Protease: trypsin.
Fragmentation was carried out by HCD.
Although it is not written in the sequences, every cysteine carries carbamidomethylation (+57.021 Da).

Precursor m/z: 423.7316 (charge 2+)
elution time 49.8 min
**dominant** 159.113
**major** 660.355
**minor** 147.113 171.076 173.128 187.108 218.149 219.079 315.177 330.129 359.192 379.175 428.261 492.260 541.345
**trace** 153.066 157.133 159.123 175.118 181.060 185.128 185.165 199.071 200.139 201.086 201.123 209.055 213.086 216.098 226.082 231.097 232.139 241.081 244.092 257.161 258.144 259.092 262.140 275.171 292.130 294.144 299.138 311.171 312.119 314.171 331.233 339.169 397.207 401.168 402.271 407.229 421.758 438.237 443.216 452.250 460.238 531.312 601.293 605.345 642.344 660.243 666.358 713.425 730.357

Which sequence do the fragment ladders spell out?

For precursor m/z 423.7316 and charge 2+: neutral mass 845.449 Da.

y series from the C-terminal end, starting value H2O + H+ (19.018):
y1 147.113: +128.095 = K
y2 218.149: +71.036 = A
y3 331.233: +113.084 = L/I
y4 402.271: +71.038 = A
y5 531.312: +129.041 = E
y6 660.355: +129.043 = E
The last y ion falls 186.10 short of MH+, which corresponds to a gap consistent with S + V

Result: [gap 186.10]EEALAK, incomplete where a mass is shown. Mass does not tell L from I, so L stands for either.

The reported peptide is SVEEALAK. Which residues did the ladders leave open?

186.10: SV, 186.100 by calculation
Total: 845.449 Da calculated, 845.449 Da from the precursor.

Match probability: 99%
Ions assigned:
m/z 147.113: y1
m/z 218.149: y2
m/z 331.233: y3
m/z 402.271: y4
m/z 531.312: y5
m/z 660.355: y6
m/z 187.108: b2
m/z 200.139: y2-H2O
m/z 201.123: y2-NH3
m/z 642.344: y6-H2O
m/z 159.113: a2
m/z 157.133: internal AL-CO
m/z 185.128: internal AL
m/z 201.086: internal EA
m/z 231.097: internal EE-CO
m/z 241.081: internal EE-H2O
m/z 259.092: internal EE
m/z 312.119: internal EEA-H2O
m/z 314.171: internal EAL
m/z 330.129: internal EEA
m/z 443.216: internal EEAL